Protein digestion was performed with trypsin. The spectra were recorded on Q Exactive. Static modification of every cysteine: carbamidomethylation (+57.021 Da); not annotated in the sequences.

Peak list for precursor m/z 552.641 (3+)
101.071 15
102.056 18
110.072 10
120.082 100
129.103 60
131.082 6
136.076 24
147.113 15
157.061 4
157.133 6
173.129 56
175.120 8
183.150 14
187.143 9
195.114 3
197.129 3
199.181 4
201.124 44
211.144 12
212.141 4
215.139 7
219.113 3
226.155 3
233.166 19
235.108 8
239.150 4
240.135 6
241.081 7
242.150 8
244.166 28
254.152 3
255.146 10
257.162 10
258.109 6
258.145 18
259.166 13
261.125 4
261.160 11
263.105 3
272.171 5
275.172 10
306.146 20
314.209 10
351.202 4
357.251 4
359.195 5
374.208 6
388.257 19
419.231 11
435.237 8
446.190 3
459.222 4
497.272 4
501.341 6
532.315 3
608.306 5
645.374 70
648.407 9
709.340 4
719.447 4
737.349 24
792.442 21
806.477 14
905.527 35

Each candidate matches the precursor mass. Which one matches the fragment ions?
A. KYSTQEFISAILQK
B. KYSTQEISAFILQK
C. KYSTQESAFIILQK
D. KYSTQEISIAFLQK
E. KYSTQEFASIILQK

KYSTQEISAFILQK (B). The number of matched b and y ions is 6 for A, 9 for B, 6 for C, 7 for D and 6 for E.

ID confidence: 0.99
Ion assignments:
immonium Q: 101.071
immonium E: 102.056
immonium F: 120.082
y(1)-H2O+: 129.103
immonium Y: 136.076
y(1)+: 147.113
y(2)-H2O+: 257.162
y(2)-NH3+: 258.145
y(2)+: 275.172
int(SAF): 306.146
a(3)+: 351.202
y(3)+: 388.257
int(ISAF): 419.231
int(STQE): 446.190
y(4)+: 501.341
b(5)+: 608.306
y(5)+: 648.407
y(6)+: 719.447
b(6)+: 737.349
y(7)+: 806.477
Likely interfering peptide: TVLFPLYPR (2+, m/z 553.33): y(1)+ 175.120, b(2)+ 201.124, y(2)+ 272.171, b(3)+ 314.209, y(3)+ 435.237, y(5)+ 645.374, y(6)+ 792.442, y(7)+ 905.527